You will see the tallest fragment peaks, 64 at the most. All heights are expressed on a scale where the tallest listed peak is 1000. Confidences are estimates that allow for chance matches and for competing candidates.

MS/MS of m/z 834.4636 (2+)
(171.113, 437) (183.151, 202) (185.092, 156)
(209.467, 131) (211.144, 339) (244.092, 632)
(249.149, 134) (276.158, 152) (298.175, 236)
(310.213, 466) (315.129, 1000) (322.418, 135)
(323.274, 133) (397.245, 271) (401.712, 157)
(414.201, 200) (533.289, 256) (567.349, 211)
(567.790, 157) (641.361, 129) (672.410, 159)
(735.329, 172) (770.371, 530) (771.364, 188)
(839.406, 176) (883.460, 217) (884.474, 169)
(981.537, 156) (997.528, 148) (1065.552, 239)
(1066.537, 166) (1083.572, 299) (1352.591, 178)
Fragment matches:
276.158,y3
244.092,b2
315.129,b3
414.201,b4
770.371,b7
883.460,b8
1083.572,b10
567.349,y6-H2O
1065.552,b10-H2O
1066.537,b10-NH3
171.113,int AV
183.151,int PL-CO
185.092,int SP
211.144,int PL
298.175,int LSP
310.213,int PLV
397.245,int SPLV
Putative peptide: DQAVENILLSPLVVAS
Probability: 0.90
PTMs: none
Chemical formula: C74H126N18O25
Theoretical neutral mass: 1666.9142 Da
Cleavages seen: 7 of 15
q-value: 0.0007
Taxon: Mus musculus
Precursor neutral mass: 1666.913 Da
Order not fixed by the main ion series: D1-Q2, E5-I7, L9-S10, P11-V13, V14-S16

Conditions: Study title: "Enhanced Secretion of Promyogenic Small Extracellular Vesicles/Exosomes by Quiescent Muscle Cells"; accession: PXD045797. Taxon: Mus musculus. Experimental condition: strain: C2C12A2 myoblast subclone; material: small extracellular vesicles (exosomes) from culture supernatant; extract: ultracentrifugation exosome pellet, SDS-PAGE in-gel trypsin digest. Proteolysis: trypsin. Note that the data were acquired on Orbitrap Exploris 240 with HCD fragmentation.